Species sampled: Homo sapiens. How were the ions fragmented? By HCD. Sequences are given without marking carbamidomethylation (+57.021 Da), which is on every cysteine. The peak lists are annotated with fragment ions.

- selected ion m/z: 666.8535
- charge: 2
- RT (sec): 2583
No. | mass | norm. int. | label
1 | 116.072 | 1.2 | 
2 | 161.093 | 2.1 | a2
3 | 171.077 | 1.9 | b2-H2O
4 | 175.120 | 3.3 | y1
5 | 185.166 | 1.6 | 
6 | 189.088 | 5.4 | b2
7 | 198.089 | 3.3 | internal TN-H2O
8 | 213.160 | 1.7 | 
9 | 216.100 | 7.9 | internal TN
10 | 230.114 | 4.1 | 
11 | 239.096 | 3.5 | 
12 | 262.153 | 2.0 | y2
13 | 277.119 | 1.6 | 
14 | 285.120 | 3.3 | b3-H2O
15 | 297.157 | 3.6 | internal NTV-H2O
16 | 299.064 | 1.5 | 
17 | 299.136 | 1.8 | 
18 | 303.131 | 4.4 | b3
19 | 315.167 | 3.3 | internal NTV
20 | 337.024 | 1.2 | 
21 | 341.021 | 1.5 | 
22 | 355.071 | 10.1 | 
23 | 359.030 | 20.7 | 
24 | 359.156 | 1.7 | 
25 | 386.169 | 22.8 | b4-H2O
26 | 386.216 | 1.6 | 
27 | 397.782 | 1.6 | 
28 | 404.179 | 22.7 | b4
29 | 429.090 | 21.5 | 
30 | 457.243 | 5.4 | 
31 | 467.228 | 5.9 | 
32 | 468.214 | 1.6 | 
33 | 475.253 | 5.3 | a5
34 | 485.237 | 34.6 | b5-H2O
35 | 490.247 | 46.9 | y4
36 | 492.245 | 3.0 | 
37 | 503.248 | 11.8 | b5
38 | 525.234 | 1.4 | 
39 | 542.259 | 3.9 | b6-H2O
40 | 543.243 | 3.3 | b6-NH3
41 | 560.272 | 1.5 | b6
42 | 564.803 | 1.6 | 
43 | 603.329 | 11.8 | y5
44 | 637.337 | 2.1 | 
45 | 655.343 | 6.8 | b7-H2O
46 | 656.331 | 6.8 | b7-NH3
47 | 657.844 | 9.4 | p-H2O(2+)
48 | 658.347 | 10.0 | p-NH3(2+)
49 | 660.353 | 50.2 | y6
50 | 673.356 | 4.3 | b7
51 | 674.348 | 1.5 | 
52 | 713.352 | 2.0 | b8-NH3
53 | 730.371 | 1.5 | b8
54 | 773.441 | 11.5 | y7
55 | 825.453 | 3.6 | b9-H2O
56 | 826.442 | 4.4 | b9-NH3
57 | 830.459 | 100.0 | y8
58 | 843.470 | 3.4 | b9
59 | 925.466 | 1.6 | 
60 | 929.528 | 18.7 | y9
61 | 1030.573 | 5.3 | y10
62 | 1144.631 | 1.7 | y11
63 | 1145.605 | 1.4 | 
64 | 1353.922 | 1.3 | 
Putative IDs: {"STNTVGLGLPMSR": "99%"}
Modified residues: none; Chemical formula: C55H97N17O19S; Precursor mass error: +4.3 ppm; From protein: Clathrin interactor 1 (CLINT1, Q14677); Location: 446-458; Taxon: Homo sapiens; Neutral mass: 1331.692 Da